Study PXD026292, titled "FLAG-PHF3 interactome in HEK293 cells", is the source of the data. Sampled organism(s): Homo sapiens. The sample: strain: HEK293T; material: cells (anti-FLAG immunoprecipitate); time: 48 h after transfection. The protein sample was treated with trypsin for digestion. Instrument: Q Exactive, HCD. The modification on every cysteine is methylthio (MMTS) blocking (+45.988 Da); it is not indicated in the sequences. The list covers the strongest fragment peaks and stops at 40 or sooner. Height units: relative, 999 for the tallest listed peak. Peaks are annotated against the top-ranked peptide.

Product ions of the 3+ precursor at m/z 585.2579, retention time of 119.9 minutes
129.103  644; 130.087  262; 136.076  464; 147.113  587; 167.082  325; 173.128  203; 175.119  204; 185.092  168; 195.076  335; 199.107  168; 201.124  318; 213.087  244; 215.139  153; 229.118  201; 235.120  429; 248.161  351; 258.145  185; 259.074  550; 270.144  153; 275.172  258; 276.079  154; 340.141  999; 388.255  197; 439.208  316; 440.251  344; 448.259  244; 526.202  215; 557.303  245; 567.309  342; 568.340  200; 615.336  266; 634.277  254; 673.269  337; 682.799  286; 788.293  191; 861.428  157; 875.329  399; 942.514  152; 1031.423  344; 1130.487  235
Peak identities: 147.113 is y1+ +K | 248.161 is y2+ +T | 526.202 is y4+ +CE | 673.269 is y5+ +F | 788.293 is y6+ +D | 875.329 is y7+ +S | 1031.423 is y9+ +GV | 1130.487 is y10+ +V | 634.277 is y11++ +H | 682.799 is y12++ +P | 129.103 is y1-H2O+ | 130.087 is y1-NH3+ | 213.087 is b2-CH4SO+ | 259.074 is b2-H2O+ | 861.428 is b8-H2O+
Peptide matches:
1) EM[Oxidation]LPHVGVSDFCETK - 0.99
Mods: oxidation on M2
Monoisotopic mass: 1752.7521 Da
Precursor error: -0.1 ppm
Explained intensity: 42%
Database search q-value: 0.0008
Organism: Homo sapiens
Precursor neutral mass: 1752.752 Da
Stretches of unproven order: E1-L3, G7-V8, C12-E13